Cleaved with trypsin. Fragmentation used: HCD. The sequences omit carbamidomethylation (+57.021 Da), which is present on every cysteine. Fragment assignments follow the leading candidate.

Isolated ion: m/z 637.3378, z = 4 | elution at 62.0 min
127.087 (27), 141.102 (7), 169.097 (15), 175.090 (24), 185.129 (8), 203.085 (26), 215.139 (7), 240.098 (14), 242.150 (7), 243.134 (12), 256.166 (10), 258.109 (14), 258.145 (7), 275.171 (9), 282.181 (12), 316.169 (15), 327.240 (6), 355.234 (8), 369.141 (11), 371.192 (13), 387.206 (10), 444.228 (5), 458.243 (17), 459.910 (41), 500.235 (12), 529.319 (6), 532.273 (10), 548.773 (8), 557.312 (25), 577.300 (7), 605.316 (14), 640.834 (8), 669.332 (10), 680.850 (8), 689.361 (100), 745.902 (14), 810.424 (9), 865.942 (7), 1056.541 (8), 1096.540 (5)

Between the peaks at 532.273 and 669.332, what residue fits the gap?
The gap equals 137.059 and corresponds to histidine (H), which has a residue mass of 137.059.

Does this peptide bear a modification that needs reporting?
Negative.

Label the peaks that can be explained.
- 275.171: y2 +QK
- 532.273: y4 +QE
- 669.332: y5 +H
- 1096.540: y9
- 548.773: y9^2+
- 605.316: y10^2+ +L
- 640.834: y11^2+ +A
- 689.361: y12^2+ +P
- 459.910: y12^3+
- 745.902: y13^2+ +L
- 810.424: y14^2+ +E
- 203.085: b2 +AM
- 316.169: b3 +L
- 387.206: b4 +A
- 458.243: b5 +A
- 557.312: b6 +V
- 1056.541: b10
- 258.145: y2-NH3
- 680.850: y12-NH3^2+
- 865.942: y15-NH3^2+
- 175.090: a2
- 529.319: a6
- 141.102: internal PA-CO
- 169.097: internal PA
- 185.129: internal LA
- 215.139: internal LE-CO
- 240.098: internal EQ-H2O
- 242.150: internal AAV
- 243.134: internal LE
- 256.166: internal LAA
- 258.109: internal EQ
- 282.181: internal LPA
- 355.234: internal LAAV
- 371.192: internal LEQ
- 500.235: internal LEQE

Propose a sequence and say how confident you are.
AMLAAVLEQELPALAENLHQEQK (high)

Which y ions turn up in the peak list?
y2, y4, y5, y9, y10, y11, y12, y13 and y14.

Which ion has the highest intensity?
m/z 689.361 is due to y12^2+, that is, the last 12 residues (PALAENLHQEQK), charge 2+.

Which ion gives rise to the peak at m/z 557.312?
The peak at m/z 557.312 is the ion b6, which here means the first 6 residues (AMLAAV), charge 1+.